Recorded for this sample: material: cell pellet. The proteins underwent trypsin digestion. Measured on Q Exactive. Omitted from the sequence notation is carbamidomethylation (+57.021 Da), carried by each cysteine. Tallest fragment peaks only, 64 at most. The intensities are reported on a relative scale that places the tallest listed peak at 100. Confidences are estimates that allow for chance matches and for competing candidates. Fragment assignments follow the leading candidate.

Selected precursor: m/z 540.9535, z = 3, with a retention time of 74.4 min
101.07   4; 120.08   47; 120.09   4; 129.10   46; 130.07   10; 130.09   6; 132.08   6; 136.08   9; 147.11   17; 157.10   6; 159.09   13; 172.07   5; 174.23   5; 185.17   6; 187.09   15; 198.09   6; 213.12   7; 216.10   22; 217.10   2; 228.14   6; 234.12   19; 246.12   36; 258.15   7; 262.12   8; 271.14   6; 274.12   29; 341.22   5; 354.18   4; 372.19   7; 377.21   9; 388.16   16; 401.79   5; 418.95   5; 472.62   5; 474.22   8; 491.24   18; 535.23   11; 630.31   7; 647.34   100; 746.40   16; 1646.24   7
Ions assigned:
- y1 +K, 147.11
- y3 +TE, 377.21
- y4 +N, 491.24
- y4^2+, 246.12
- y6 +GV, 647.34
- y7 +V, 746.40
- b2 +SW, 274.12
- b3 +N, 388.16
- b4 +F, 535.23
- y1-18, 129.10
- y1-17, 130.09
- y2-18, 258.15
- y2-17^2+, 130.07
- y4-17, 474.22
- b5-18, 630.31
- VG internal, 157.10
- NT-18 internal, 198.09
- NT internal, 216.10
- LN internal, 228.14
- NF-28 internal, 234.12
- NF internal, 262.12
- GVN internal, 271.14
- LNL internal, 341.22
- GVNT internal, 372.19
- immonium F, 120.08
- immonium W, 159.09
Best candidate: SWNFLNLVGVNTEK [99%]
Calculated mass: 1619.8308 Da | Matched intensity: 84% | Cleavages seen: 8 of 13 | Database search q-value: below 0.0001 | Measured neutral mass: 1619.839 Da